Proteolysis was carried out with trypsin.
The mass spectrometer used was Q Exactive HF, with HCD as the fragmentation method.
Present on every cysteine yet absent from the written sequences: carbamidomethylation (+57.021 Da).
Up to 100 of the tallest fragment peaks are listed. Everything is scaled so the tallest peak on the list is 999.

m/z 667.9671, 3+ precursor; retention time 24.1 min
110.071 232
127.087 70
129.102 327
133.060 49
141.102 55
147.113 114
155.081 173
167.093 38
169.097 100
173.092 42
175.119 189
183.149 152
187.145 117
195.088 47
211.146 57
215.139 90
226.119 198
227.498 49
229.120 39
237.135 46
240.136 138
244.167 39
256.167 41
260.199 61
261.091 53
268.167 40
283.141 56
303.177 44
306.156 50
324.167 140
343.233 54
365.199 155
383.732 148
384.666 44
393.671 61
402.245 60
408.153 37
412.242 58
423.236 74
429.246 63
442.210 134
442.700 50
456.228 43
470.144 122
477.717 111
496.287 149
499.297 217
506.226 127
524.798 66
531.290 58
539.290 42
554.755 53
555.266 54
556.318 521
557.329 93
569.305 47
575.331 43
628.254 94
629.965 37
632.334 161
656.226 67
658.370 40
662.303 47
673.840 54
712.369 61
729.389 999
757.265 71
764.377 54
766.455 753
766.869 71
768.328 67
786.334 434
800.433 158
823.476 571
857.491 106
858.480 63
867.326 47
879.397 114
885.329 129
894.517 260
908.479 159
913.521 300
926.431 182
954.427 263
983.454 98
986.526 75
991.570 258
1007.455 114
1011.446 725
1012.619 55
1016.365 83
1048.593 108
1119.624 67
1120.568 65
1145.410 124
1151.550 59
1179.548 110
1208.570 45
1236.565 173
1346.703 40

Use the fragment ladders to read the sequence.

Given a precursor m/z of 667.9671 and a charge of 3+, the neutral mass equals 2000.879 Da.

Reading the y ions from the C-terminus, with water plus a proton (19.018) as the start:
y1 175.119: +156.101 = R
y3 402.245: +227.126 = maybe A + R, or L/I + N, or Q + V; order not shown
y4 531.290: +129.045 = E
y5 632.334: +101.044 = T
y6 729.389: +97.055 = P
y7 857.491: +128.102 = K
y8 986.526: +129.035 = E
Difference between MH+ and the last y ion: 1015.36 = a stretch that the mass alone does not identify

The b ladder begins at 1.007 (a proton) and is read from the N-terminus:
b? 470.144: +469.137 = a stretch that the mass alone does not identify
b? 656.226: +186.082 = W
b? 757.265: +101.039 = T
b? 885.329: +128.064 = Q
b? 1016.365: +131.036 = M
b? 1145.410: +129.045 = E

Combined: [gap 469.137]WTQMEKPTE[gap 227.126]R. These steps give only the mass of each gap.

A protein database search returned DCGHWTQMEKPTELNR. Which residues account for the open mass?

The gap of 469.137 is DC(cam)GH, calculated 469.138.
The gap of 227.126 is LN, calculated 227.127.
Total: 2000.883 Da calculated, 2000.879 Da from the precursor.

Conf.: secure
Assignments:
  175.119 y1
  402.245 y3
  531.290 y4
  632.334 y5
  729.389 y6
  365.199 y6++
  857.491 y7
  429.246 y7++
  986.526 y8
  673.840 y11++
  766.869 y12++
  470.144 b4
  656.226 b5
  757.265 b6
  885.329 b7
  1016.365 b8
  1145.410 b9
  712.369 y6-NH3
  867.326 b7-H2O
  628.254 b10-H2O++
  110.071 imm(H)